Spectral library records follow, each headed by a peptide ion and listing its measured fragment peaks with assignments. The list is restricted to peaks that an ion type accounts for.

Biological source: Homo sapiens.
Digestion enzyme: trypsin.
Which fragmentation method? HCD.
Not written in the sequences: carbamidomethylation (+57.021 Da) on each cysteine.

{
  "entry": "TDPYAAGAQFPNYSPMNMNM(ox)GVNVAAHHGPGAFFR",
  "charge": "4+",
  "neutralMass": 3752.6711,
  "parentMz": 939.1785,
  "mass_to_charge": [261.124,332.160,375.165,403.198,462.198,513.254,548.233,619.272,682.326,690.846,694.367,747.331,751.389,757.684,768.895,769.398,786.699,867.436,875.389,888.448,899.432,899.933,911.416,964.950,1021.980,1022.463,1025.503,1096.529,1104.024,1127.506,1136.023,1167.584,1179.537,1366.622,1380.703],
  "i": [0.181,0.262,0.171,0.170,0.195,0.126,0.287,0.359,0.168,0.131,0.202,0.235,0.615,0.436,0.236,0.265,0.142,0.127,0.324,0.378,0.244,0.314,0.198,0.177,0.203,0.727,0.193,0.209,0.407,0.168,1.000,0.189,0.296,0.349,0.152],
  "label": ["internal PY","internal PYA","internal PNY","internal PYAA","internal PNYS","y9(2+)","b5","b6","y13-17(2+)","y13(2+)","y6","b8","y7","y21(3+)","y15(2+)","y15(2+) isotope","y22(3+)","y17-64(2+)","b9","y8","y17(2+)","y17(2+) isotope","y25(3+)","y18(2+)","y19(2+)","b10","y9","y10","y21-64(2+)","y21-17(2+)","y21(2+)","y11","y22(2+)","y25(2+)","y13"]
}
Probability: 95%

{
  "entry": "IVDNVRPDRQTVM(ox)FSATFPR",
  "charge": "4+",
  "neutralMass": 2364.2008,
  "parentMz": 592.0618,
  "mass_to_charge": [101.072,112.088,120.082,158.093,173.129,175.120,185.166,201.124,213.161,255.146,272.173,419.241,520.290,678.359,680.017,680.351,718.359,751.382,770.903,802.916,803.418,825.428,834.912,835.417,844.435,908.463,909.471],
  "i": [0.089,0.030,0.552,0.031,0.064,0.221,0.600,0.054,0.131,0.128,0.081,0.065,0.239,0.158,0.166,0.366,1.000,0.809,0.154,0.053,0.082,0.106,0.053,0.092,0.027,0.070,0.072],
  "label": ["imm(Q)","imm(R-17)","imm(F)","y1-17","internal TV-28","y1","a2","internal TV","b2","y2-17","y2","y3","y4","y6","y17(3+)","y17(3+) isotope","y18(3+)","y19(3+)","b13(2+)","y14-64(2+)","y14-64(2+) isotope","y7","y14(2+)","y14(2+) isotope","b14(2+)","y8-64","y8-64 isotope"]
}
Probability: 99%

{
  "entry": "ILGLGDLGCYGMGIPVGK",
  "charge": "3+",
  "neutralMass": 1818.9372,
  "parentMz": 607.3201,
  "mass_to_charge": [129.103,130.087,133.043,136.076,143.118,147.113,161.074,169.134,171.113,186.124,189.070,197.129,199.181,204.134,227.175,246.091,254.150,284.197,286.142,303.203,343.162,382.246,400.256,513.339,551.321,569.330,570.361,682.415,701.400,758.424,881.462,899.465,921.486,1138.542],
  "i": [0.149,0.053,0.126,0.741,0.111,0.120,0.030,0.155,0.071,0.073,0.037,0.115,0.231,0.382,0.119,0.033,0.071,0.108,0.036,0.078,0.075,0.058,1.000,0.046,0.047,0.098,0.258,0.032,0.089,0.214,0.030,0.050,0.089,0.031],
  "label": ["y1-18","y1-17","imm(C(cam))","imm(Y)","internal LG-28","y1","internal GM-28","internal PV-28","internal LG","y2-18","internal GM","internal PV","a2","y2","b2","internal GMG","internal PVG","b3","internal LGD","y3","internal GLGD","y4-18","y4","y5","b6-18","b6","y6","b7","y7","y8","b9-18","b9","y9","y11"]
}
Probability: 99%

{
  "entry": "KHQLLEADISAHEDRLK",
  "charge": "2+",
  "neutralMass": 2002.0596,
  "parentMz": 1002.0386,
  "mass_to_charge": [248.153,249.135,266.127,266.163,376.210,377.199,394.219,416.298,489.299,490.284,507.309,531.319,592.396,603.370,620.389,660.372,749.437,797.430,820.468,868.468,935.503,938.000,938.494,955.499,993.034,993.521,1048.586,1068.583,1183.593,1254.639,1343.720,1383.691,1496.783,1587.775,1609.866,1720.887,1737.925],
  "i": [0.244,0.133,0.673,0.849,0.380,0.287,0.553,0.860,0.109,0.293,0.331,0.413,0.079,0.266,0.470,0.214,0.354,0.261,0.249,0.249,0.435,0.249,0.368,0.688,0.085,0.199,0.228,1.000,0.394,0.630,0.070,0.850,0.751,0.104,0.707,0.217,0.372],
  "label": ["b2-18","b2-17","internal HQ","b2","b3-18","b3-17","b3","y3","b4-18","b4-17","b4","y4","a5","b5-17","b5","y5","b6","y6","b7","y7","b8","y16(2+)","y16(2+) isotope","y8","precursor-18(2+)","precursor-17(2+)","b9","y9","y10","y11","b12","y12","y13","b14","y14","y15-17","y15"]
}
Probability: 99%

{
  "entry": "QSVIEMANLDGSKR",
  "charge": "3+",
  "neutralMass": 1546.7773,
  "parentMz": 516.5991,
  "mass_to_charge": [112.087,158.092,175.119,198.087,199.072,216.098,297.155,315.164,410.239,430.239,447.267,539.281,562.294,675.376,789.418,860.458],
  "i": [0.077,0.238,1.000,0.226,0.074,0.105,0.276,0.075,0.105,0.075,0.734,0.240,0.359,0.116,0.147,0.082],
  "label": ["imm(R-17)","y1-17","y1","b2-18","b2-17","b2","b3-18","b3","b4-18","y4-17","y4","b5-18","y5","y6","y7","y8"]
}
Probability: 99%

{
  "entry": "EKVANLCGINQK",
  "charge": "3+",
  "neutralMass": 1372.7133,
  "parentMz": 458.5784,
  "mass_to_charge": [101.072,102.056,129.102,130.087,133.043,147.113,240.134,257.161,258.145,275.171,285.156,331.144,339.203,372.187,389.215,410.239,524.280,525.269,542.296,559.321,637.366,702.318,719.348],
  "i": [0.103,0.158,1.000,0.181,0.406,0.259,0.218,0.064,0.204,0.082,0.100,0.063,0.091,0.161,0.281,0.116,0.122,0.105,0.150,0.657,0.091,0.068,0.286],
  "label": ["imm(Q)","a1","y1-18","y1-17","imm(C(cam))","y1","b2-18","y2-18","b2","y2","internal VAN","internal LCG","b3-18","y3-17","y3","b4-18","b5-18","b5-17","b5","y5","b6-18","y6-17","y6"]
}
Probability: 99%